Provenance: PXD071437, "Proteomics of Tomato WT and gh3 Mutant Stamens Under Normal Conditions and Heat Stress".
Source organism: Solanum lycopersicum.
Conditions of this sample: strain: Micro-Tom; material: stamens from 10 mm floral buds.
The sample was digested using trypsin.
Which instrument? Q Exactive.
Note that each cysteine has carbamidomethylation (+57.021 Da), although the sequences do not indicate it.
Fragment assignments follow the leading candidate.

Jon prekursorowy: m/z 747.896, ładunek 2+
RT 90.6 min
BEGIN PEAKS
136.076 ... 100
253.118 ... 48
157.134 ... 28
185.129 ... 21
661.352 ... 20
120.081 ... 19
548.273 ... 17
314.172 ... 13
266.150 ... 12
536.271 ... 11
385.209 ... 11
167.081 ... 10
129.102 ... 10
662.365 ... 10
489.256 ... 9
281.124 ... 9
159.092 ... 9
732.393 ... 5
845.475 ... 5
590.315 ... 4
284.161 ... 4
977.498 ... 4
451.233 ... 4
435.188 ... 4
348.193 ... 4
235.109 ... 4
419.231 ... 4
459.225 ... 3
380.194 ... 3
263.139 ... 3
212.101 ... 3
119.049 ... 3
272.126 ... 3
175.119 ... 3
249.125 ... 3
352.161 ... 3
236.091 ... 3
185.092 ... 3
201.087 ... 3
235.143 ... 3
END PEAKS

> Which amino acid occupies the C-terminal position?
A = alanine.

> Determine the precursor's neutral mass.
The neutral mass is 1493.777 Da, from (m/z − 1.00728) × 2.

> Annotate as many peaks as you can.
y2 +YA 253.118 | y5 +PSV 536.271 | b2 +AI 185.129 | b3 +E 314.172 | b4 +A 385.209 | b5 +Y 548.273 | b6 +L 661.352 | b8 +LA 845.475 | y2-H2O 235.109 | a2 157.134 | int(PS-H2O) 167.081 | int(PS) 185.092 | int(EA) 201.087 | int(NP) 212.101 | int(VY-CO) 235.143 | int(VY) 263.139 | int(PSV-H2O) 266.150 | int(PSV) 284.161 | int(AYL) 348.193 | immonium Y 136.076

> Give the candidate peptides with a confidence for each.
{"AIEAYLLANPSVYA": 0.98}

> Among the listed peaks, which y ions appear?
y2 and y5.

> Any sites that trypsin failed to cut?
No.